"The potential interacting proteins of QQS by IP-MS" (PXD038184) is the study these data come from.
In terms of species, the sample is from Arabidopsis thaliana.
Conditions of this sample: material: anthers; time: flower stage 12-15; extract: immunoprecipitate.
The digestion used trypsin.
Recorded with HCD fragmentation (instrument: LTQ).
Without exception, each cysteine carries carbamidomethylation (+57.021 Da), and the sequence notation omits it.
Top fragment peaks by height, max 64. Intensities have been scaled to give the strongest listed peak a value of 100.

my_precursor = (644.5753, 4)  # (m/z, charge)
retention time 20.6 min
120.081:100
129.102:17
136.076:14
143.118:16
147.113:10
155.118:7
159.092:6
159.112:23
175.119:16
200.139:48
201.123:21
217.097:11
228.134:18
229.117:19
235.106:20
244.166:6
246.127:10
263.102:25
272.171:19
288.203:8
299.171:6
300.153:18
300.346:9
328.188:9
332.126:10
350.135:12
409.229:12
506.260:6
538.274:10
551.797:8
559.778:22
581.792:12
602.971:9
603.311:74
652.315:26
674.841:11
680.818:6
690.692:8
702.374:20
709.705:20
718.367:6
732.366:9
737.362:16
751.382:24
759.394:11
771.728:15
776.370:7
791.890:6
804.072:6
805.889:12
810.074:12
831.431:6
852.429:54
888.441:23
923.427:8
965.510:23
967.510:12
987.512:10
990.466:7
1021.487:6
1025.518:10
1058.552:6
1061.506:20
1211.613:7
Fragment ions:
120.081	immonium F
136.076	immonium Y
175.119	y1
201.123	TV internal
235.106	a2
263.102	b2
272.171	y2
328.188	DVL internal
332.126	b3-18
350.135	b3
409.229	y3
538.274	y4
551.797	y9^2+
652.315	y5
680.818	b12^2+
690.692	y17^3+
709.705	y18^3+
737.362	b13^2+
751.382	y6
771.728	y20^3+
805.889	b14^2+
810.074	y21^3+
852.429	y7
965.510	y8
Suggested sequence: FDSVGHYSRPDVLHLTVNEHPR
How sure: 99%
Also possible: none found
PTMs: none | Calculated mass: 2574.2728 Da | Share of listed intensity explained: 47% | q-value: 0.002 | Termini: one end was not made by the enzyme